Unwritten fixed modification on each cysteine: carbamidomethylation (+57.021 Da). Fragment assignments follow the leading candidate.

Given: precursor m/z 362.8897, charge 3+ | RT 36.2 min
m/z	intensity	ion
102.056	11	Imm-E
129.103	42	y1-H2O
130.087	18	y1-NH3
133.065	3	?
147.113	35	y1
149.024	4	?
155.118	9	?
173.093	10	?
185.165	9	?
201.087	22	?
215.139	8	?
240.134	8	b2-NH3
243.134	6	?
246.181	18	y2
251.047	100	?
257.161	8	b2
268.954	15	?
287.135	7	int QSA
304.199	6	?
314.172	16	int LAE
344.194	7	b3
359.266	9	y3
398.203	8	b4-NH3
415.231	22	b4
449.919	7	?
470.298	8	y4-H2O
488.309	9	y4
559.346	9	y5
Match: KQSALAELVK (99%)
Modified residues: none | Chemical formula: C48H87N13O15 | Monoisotopic mass: 1085.6445 Da | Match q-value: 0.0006 | From protein: Albumin (ALB, P35747) | Order taken from the database: K1-Q2

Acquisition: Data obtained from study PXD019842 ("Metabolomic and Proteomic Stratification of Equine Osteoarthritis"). The sample comes from Equus caballus. Sample conditions: material: synovial fluid; extract: native (no depletion). Peptides were produced with trypsin as the protease. MS instrument: Q Exactive.